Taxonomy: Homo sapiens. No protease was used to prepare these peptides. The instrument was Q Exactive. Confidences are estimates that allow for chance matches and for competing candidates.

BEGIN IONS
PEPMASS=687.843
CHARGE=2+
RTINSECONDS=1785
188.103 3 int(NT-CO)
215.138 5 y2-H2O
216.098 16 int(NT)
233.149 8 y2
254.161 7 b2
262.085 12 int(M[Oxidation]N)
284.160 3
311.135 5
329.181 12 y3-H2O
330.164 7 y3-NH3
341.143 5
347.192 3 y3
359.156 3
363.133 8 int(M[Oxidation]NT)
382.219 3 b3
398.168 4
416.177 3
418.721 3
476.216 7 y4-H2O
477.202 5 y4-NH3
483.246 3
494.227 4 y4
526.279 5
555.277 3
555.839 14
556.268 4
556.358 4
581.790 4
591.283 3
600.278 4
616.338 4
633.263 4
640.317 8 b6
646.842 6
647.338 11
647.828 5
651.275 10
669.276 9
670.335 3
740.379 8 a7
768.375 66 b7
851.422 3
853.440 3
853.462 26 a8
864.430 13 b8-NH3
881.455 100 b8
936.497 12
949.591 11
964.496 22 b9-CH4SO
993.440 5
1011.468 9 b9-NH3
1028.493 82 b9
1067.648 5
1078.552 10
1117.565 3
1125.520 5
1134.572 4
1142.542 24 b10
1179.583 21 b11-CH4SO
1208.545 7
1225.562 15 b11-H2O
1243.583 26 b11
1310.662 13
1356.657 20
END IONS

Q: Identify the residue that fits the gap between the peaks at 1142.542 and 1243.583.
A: Gap: 101.041 | Match: threonine (T) | Residue mass: 101.048

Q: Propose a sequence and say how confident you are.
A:
1. RPQGSNQLM[Oxidation]NTL, near certain, 99%